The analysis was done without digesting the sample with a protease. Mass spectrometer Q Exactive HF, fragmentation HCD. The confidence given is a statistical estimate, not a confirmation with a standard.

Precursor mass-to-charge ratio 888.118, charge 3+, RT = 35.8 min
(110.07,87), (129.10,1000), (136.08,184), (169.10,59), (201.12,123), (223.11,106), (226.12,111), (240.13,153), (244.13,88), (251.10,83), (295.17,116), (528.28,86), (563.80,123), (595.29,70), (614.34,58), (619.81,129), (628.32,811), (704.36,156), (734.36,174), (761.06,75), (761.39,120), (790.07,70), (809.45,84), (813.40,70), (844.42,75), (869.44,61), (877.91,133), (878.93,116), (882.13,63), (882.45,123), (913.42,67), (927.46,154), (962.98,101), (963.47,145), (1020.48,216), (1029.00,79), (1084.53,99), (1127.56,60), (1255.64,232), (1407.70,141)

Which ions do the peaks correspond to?
295.17 is y2, 809.45 is y7, 1407.70 is y13, 704.36 is y13 2+, 528.28 is b8 2+, 563.80 is b9 2+, 1255.64 is b10, 628.32 is b10 2+, 734.36 is b12 2+, 813.40 is b14 2+, 877.91 is b15 2+, 927.46 is b16 2+, 962.98 is b17 2+, 1020.48 is b18 2+, 1084.53 is b19 2+, 240.13 is b2-NH3, 619.81 is b10-NH3 2+, 882.45 is prec-NH3 3+, 201.12 is int IS, 223.11 is int SY-CO, 244.13 is int DK, 251.10 is int SY, 136.08 is imm Y, 963.47 is b17 2+ isotope

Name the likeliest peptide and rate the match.
- KQKQREEQAEPDGTEVADKISYL | 99%

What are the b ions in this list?
b8, b9, b10, b12, b14, b15, b16, b17, b18 and b19.

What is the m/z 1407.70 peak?
Ion: y13. m/z: 1407.70. Corresponds to the last 13 residues (PDGTEVADKISYL), charge 1+.

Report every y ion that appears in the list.
y2, y7 and y13.